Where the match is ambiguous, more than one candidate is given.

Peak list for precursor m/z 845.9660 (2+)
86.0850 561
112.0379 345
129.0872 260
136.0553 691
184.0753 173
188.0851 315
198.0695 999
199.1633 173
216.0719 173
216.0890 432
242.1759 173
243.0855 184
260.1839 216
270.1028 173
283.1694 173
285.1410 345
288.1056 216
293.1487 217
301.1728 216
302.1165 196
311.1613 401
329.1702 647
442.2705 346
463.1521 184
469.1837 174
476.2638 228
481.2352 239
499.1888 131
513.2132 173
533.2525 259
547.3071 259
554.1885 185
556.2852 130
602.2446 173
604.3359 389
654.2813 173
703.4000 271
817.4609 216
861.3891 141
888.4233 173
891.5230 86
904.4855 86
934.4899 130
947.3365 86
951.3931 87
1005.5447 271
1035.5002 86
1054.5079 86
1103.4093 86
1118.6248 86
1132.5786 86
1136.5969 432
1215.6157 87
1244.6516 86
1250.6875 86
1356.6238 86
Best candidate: NTILIMTSNVGASELK - highly likely
Mods: none
Molecular formula: C72H127N19O25S
Intensity explained: 16%
Bonds covered: 8 of 15
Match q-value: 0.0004
Protein match: Negative regulator of genetic competence ClpC/MecB (clpC, P37571)
Residues: 651-666
What each peak is:
86.0850 561 ?
112.0379 345 ?
129.0872 260 ?
136.0553 691 ?
184.0753 173 ?
188.0851 315 ?
198.0695 999 ?
199.1633 173 ?
216.0719 173 ?
216.0890 432 ?
242.1759 173 ?
243.0855 184 ?
260.1839 216 ?
270.1028 173 ?
283.1694 173 ?
285.1410 345 ?
288.1056 216 ?
293.1487 217 ?
301.1728 216 ?
302.1165 196 ?
311.1613 401 ?
329.1702 647 ?
442.2705 346 b4
463.1521 184 ?
469.1837 174 ?
476.2638 228 y4
481.2352 239 ?
499.1888 131 ?
513.2132 173 ?
533.2525 259 ?
547.3071 259 y5
554.1885 185 ?
556.2852 130 ?
602.2446 173 ?
604.3359 389 y6
654.2813 173 ?
703.4000 271 y7
817.4609 216 y8
861.3891 141 ?
888.4233 173 ?
891.5230 86 ?
904.4855 86 y9
934.4899 130 ?
947.3365 86 ?
951.3931 87 ?
1005.5447 271 y10
1035.5002 86 ?
1054.5079 86 ?
1103.4093 86 ?
1118.6248 86 ?
1132.5786 86 ?
1136.5969 432 ?
1215.6157 87 ?
1244.6516 86 ?
1250.6875 86 ?
1356.6238 86 ?

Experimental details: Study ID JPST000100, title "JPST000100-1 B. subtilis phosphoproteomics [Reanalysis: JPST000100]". The sample material stems from Bacillus subtilis. Conditions of this sample: extract: phosphopeptide enrichment. Proteolysis: trypsin. The instrument used was TripleTOF 5600.